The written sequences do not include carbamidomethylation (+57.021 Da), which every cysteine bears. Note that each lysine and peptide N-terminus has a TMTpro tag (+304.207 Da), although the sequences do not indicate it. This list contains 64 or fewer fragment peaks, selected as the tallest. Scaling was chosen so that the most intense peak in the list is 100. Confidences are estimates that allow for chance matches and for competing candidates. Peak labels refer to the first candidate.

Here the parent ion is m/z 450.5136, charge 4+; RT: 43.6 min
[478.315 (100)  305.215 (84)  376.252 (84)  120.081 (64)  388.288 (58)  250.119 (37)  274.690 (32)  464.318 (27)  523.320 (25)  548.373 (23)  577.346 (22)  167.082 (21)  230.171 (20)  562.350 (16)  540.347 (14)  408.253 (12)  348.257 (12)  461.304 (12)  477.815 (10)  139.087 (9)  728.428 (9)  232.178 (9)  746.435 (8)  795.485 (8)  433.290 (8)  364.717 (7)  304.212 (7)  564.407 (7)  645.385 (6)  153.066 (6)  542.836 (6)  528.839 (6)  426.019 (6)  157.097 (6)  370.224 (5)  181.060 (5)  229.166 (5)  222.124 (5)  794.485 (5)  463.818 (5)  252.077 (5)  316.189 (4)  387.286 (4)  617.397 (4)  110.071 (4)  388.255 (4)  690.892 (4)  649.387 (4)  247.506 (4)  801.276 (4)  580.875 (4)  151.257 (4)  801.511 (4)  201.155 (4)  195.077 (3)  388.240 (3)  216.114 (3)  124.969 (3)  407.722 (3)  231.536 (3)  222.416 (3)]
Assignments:
y(2) +PK 548.37
y(2)++ 274.69
b(1) +A 376.25
b(2) +F 523.32
b(3)++ +K 478.32
b(4)++ +E 542.84
y(3)-H3PO4 617.40
y(4)-H3PO4 746.44
b(5)-H3PO4++ 577.35
a(1) 348.26
p-H3PO4++++ 426.02
int(KE) 562.35
immonium F 120.08
tag ion 305.22
Putative peptide: AFKES[Phospho]PK
ID confidence: probable, 95%
Chemical formula: C61[13C]21H135N12[15N]6O23P
Calculated mass: 1798.0212 Da
Precursor mass error: +2.3 ppm
Share of listed intensity explained: 55%
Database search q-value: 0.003
From protein: Proliferation marker protein Ki-67 (MKI67, P46013)
Protein positions: 2524-2530
Protein's organism: Homo sapiens
Precursor neutral mass: 1798.025 Da
Residues whose order the peaks leave open: P6-K7

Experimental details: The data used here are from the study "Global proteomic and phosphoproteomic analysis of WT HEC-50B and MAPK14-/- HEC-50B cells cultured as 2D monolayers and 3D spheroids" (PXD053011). The sample derives from Homo sapiens. Sample details: strain: HEC-50B; material: cells; time: 12 days culture; extract: phosphopeptides (Fe-NTA enrichment); mixed conditions: wild type and MAPK14 knockout, 2D monolayer and 3D spheroid; fraction: 3. The proteins were cleaved with trypsin. Note that the data were acquired on Orbitrap Exploris 480 with HCD fragmentation.